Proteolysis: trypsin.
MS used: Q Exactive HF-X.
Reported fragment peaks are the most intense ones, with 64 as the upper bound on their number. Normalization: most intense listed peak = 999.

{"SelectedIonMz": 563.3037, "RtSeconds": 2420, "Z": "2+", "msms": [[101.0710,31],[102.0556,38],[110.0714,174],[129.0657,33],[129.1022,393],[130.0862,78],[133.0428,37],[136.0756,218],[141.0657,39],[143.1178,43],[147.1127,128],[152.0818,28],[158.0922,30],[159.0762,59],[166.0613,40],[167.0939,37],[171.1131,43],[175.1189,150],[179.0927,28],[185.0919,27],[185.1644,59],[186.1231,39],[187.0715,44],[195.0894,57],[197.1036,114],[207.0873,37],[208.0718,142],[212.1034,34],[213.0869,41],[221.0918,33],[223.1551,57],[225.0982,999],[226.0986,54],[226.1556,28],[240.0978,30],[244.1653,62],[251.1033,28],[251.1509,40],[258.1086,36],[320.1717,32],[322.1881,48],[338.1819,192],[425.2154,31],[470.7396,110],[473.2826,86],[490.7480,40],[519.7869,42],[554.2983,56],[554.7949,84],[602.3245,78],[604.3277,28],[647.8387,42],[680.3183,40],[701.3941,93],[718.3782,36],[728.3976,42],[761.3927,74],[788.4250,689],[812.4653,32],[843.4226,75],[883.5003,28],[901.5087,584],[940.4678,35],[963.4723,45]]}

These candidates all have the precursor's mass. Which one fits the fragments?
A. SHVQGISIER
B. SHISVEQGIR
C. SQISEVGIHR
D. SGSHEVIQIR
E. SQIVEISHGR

Option B. How many b and y ions does each candidate match? 4 for A, 10 for B, 2 for C, 2 for D and 2 for E.

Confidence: 0.99
Peaks accounted for:
101.07 immonium Q
102.06 immonium E
110.07 immonium H
143.12 internal-GI-CO
158.09 y1-NH3
171.11 internal-GI
175.12 y1
197.10 a2
207.09 b2-H2O
223.16 internal-HI-CO
225.10 b2
240.10 internal-EQ-H2O
251.15 internal-HI
258.11 internal-EQ
320.17 b3-H2O
338.18 b3
425.22 b4
473.28 y4
519.79 y9(2+)
554.30 prec-H2O(2+)
554.79 prec-NH3(2+)
602.32 y5
701.39 y6
788.43 y7
883.50 y8-H2O
901.51 y8